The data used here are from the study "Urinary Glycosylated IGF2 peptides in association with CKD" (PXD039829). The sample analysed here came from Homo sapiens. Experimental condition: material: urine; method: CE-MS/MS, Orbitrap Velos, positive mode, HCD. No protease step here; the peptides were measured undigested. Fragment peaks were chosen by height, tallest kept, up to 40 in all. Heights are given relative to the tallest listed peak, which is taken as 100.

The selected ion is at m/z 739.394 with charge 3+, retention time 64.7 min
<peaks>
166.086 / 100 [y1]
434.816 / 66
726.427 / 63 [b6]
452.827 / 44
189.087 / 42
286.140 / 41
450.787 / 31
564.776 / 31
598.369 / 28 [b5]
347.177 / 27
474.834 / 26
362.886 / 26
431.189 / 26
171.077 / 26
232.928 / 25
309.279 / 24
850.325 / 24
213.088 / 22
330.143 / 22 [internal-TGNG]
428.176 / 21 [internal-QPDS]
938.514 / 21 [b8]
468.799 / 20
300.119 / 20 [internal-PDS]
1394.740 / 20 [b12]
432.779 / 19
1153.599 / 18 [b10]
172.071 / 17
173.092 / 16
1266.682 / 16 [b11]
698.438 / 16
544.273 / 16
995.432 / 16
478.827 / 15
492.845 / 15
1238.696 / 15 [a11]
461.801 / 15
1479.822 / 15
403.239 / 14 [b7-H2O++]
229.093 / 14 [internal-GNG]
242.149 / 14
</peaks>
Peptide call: LRTLNQPDSQLQLTTGNGLF [0.90]
Mods: none | Calculated mass: 2215.1597 Da | Matched intensity: 36% | Source protein: Alpha-1-antitrypsin (SERPINA1, P01009) | Location: 124-143 | Protein's organism: Homo sapiens